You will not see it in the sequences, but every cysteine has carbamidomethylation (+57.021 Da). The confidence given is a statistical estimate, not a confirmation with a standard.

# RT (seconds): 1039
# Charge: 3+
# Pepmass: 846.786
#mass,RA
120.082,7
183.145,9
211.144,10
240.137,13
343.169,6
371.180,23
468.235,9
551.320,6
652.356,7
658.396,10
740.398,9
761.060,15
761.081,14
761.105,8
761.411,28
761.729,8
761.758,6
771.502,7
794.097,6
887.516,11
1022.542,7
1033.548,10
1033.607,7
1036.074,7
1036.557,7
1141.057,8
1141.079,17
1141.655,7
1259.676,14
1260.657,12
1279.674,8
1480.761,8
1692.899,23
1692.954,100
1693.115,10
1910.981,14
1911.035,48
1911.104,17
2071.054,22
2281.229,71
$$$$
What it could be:
#1 GTVPICPPIKDTPEFDLNLGNIK [very likely]
Mods: only the fixed ones | Theoretical neutral mass: 2537.3200 Da | Bond coverage: 7 of 22 | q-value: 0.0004 | Protein: transketolase (A0A0K0E7T0) | Protein positions: 276-298
Matched peaks: immonium F = 120.082, b3-H2O = 240.137, internal-PPIKD = 551.320, y6 = 658.396, y21 3+ = 794.097, y9 = 1033.548, y20 2+ = 1141.079, y11 = 1259.676, b12 = 1279.674, y17 = 1911.035, y18 = 2071.054, y20 = 2281.229

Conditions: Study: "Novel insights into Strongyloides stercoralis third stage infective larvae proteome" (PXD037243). The sample derives from Strongyloides stercoralis. The study characterises the proteome of Strongyloides stercoralis infective third-stage larvae (iL3) cultured from the stool of an infected person. Identified proteins were annotated by GO and InterPro terms and screened for low homology and predicted B-cell epitopes to propose serodiagnostic candidates. There is no comparison between conditions. Experimental condition: material: infective third-stage larvae (iL3); time: 3 days agar plate culture; extract: RapiGest SF in TEAB lysate, tryptic digest. The proteins underwent trypsin digestion. Spectrometer: TripleTOF 5600.